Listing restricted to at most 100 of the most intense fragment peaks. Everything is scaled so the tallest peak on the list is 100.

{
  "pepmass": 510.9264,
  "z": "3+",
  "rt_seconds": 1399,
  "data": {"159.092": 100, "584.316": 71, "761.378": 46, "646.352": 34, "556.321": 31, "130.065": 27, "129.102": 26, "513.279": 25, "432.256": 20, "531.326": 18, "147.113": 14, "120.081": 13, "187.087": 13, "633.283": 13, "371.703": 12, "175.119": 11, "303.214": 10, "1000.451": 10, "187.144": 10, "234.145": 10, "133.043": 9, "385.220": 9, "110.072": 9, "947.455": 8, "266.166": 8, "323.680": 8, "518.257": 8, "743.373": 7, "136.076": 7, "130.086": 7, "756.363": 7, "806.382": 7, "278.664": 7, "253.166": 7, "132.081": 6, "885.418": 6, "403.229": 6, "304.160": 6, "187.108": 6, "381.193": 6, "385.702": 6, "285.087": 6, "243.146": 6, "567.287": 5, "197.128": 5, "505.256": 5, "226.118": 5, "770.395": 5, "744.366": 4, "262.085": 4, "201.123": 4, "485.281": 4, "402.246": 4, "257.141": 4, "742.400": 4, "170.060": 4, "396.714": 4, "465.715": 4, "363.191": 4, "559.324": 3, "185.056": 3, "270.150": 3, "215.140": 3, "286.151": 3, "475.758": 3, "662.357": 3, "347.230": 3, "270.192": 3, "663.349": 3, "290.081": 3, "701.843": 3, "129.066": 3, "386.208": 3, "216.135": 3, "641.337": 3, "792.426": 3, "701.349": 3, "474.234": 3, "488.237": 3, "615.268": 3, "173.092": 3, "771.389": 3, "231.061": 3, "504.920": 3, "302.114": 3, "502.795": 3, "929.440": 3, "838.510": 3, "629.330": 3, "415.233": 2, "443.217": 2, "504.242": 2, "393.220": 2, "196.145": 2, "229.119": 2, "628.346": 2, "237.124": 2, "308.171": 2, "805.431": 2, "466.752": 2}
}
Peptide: IRDQAWDDVERK
Certainty: 0.99
Theoretical neutral mass: 1529.7587 Da
Explained intensity: 63%
From protein: U3 small nucleolar ribonucleoprotein protein MPP10 (Mphosph10, Q810V0)
Organism: Mus musculus
Neutral mass: 1529.757 Da
Peak labels:
129.102 y1-H2O+
130.086 y1-NH3+
147.113 y1+
159.092 Imm-W
201.123 internal VE-CO
229.119 internal VE
231.061 internal DD
253.166 b2-NH3+
257.141 b4++
266.166 y4++
270.192 b2+
286.151 internal ER
302.114 internal WD
303.214 y2+
323.680 y5++
381.193 y6++
385.220 b3+
385.702 b6++
415.233 y3-NH3+
432.256 y3+
443.217 b7++
465.715 y7-NH3++
474.234 y7++
485.281 a4+
504.920 precursor-H2O+++
505.256 precursor-NH3+++
513.279 b4+
531.326 y4+
556.321 a5+
567.287 b5-NH3+
584.316 b5+
628.346 y5-H2O+
629.330 y5-NH3+
646.352 y5+
742.400 a6+
743.373 y6-H2O+
761.378 y6+
770.395 b6+
885.418 b7+
929.440 y7-H2O+
947.455 y7+
1000.451 b8+

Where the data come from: The sample derives from Mus musculus. Conditions of this sample: strain: B16F10; material: cells; genotype: stable expression of TurboID-MFN2; extract: streptavidin pull-down of biotinylated proteins. Cleavage enzyme: trypsin. Mass spectrometer Q Exactive, fragmentation HCD.